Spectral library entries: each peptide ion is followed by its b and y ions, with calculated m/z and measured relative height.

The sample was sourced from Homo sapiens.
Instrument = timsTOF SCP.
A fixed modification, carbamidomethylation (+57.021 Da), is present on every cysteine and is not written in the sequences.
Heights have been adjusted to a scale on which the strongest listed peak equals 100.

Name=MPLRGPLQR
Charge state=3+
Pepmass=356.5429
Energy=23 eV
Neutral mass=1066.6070
Product m/z | RA | ion
--- | --- | ---
303.178 | 34 | y2
363.722 | 35 | y6^2+
383.226 | 7 | b7^2+
416.262 | 18 | y3
420.264 | 37 | y7^2+
468.791 | 100 | y8^2+
498.286 | 7 | b4
513.314 | 23 | y4
570.336 | 22 | y5
839.521 | 28 | y7
END

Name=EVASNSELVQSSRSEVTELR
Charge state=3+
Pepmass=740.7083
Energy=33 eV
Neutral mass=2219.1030
Product m/z | RA | ion
--- | --- | ---
300.155 | 99 | b3
387.187 | 43 | b4
495.272 | 57 | y8^2+
518.293 | 43 | y4
538.788 | 43 | y9^2+
582.304 | 64 | y10^2+
588.262 | 39 | b6
617.362 | 21 | y5
646.334 | 53 | y11^2+
695.868 | 57 | y12^2+
717.305 | 38 | b7
746.404 | 33 | y6
752.410 | 43 | y13^2+
802.382 | 41 | b15^2+
816.931 | 43 | y14^2+
830.389 | 29 | b8
833.436 | 45 | y7
860.447 | 96 | y15^2+
917.469 | 60 | y16^2+
929.457 | 56 | b9
960.985 | 65 | y17^2+
966.961 | 59 | b18^2+
996.503 | 100 | y18^2+
END

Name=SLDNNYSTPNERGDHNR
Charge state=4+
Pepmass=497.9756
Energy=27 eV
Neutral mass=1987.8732
Product m/z | RA | ion
--- | --- | ---
289.162 | 78 | y2
426.221 | 46 | y3
499.232 | 75 | y8^2+
544.236 | 36 | b5
547.758 | 88 | y9^2+
598.269 | 39 | y5
598.282 | 100 | y10^2+
641.798 | 75 | y11^2+
723.329 | 36 | y12^2+
780.351 | 31 | y13^2+
794.332 | 46 | b7
1106.475 | 33 | b10
END